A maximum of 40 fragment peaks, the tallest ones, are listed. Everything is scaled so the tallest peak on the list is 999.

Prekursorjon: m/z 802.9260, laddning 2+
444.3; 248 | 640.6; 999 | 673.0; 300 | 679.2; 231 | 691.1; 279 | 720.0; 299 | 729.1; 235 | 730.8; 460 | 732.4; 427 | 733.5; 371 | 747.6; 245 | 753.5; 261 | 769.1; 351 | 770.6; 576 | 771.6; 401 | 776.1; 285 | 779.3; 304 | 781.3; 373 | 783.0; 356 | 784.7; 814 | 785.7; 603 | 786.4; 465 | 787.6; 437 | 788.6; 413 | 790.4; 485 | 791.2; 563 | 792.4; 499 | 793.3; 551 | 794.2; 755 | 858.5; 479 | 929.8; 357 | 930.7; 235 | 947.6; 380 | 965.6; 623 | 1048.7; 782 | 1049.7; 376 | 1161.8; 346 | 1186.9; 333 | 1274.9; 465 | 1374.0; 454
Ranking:
- TFAVEQAAM[Oxidation]PVIVGR, probability 99%
Modifications: oxidation on M9
Bond coverage: 8 of 14
Order not fixed by the main ion series: T1-F2, A3-V4, E5-Q6, A8-M9, P10-V11, G14-R15
Annotation:
mz,ion
640.6,y6
794.2,prec-H2O++
965.6,b9
858.5,y8
1274.9,b12
1374.0,b13
947.6,b9-H2O
929.8,y9
1161.8,b11
1186.9,y11
444.3,y4
747.6,b7
930.7,y9 isotope
679.2,y13++

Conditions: The material is from Selaginella moellendorffii. Experimental condition: run type: fraction series; material: green tissue; extract: native protein extract, size exclusion chromatography; fraction: SEC fraction 05. Protein digestion was performed with trypsin. MS instrument: Orbitrap Fusion Lumos. The fragment scans are low resolution (about ±0.5 m/z).